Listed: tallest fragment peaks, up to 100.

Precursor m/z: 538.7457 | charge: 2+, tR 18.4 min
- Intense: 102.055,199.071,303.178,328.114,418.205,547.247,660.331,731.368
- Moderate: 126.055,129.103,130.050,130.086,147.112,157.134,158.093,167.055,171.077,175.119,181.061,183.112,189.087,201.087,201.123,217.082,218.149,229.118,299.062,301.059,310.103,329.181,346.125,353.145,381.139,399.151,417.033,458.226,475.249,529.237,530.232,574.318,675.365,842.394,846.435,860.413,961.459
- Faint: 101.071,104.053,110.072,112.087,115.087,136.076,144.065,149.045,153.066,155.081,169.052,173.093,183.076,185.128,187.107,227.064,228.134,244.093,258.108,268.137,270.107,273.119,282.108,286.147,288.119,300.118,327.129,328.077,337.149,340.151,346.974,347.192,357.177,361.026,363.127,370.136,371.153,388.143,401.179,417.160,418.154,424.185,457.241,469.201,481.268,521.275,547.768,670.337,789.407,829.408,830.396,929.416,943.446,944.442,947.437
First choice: ESEAIEDGAR (0.99)
Molecular formula: C42H69N13O20 | Calculated monoisotopic mass: 1075.4782 Da | Cleavages seen: 8 of 9 | Order not shown by the fragments: G8-A9
Peak annotations: 102.055 is a1 | 112.087 is immonium R-NH3 | 157.134 is internal AI-CO | 158.093 is y1-NH3 | 173.093 is internal EA-CO | 175.119 is y1 | 183.076 is internal EA-H2O | 185.128 is internal AI | 189.087 is a2 | 199.071 is b2-H2O | 201.087 is internal EA | 217.082 is b2 | 244.093 is internal DGA | 270.107 is internal SEA-H2O | 288.119 is internal SEA | 303.178 is y3 | 328.114 is b3-H2O | 346.125 is b3 | 399.151 is b4-H2O | 401.179 is y4-NH3 | 417.160 is b4 | 418.205 is y4 | 529.237 is y5-H2O | 530.232 is prec-NH3^2 | 547.247 is y5 | 660.331 is y6 | 731.368 is y7 | 842.394 is y8-H2O | 860.413 is y8 | 947.437 is y9

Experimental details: The analysed material came from Bacillus amyloliquefaciens. The sample: strain: Ba168 (CGMCC 6462); material: culture supernatant proteins; medium: inorganic nitrogen medium (glucose, ammonium sulfate); time: 72 h; extract: ammonium sulfate precipitate, tryptic digest. The protein sample was treated with trypsin for digestion. The instrument used was Q Exactive.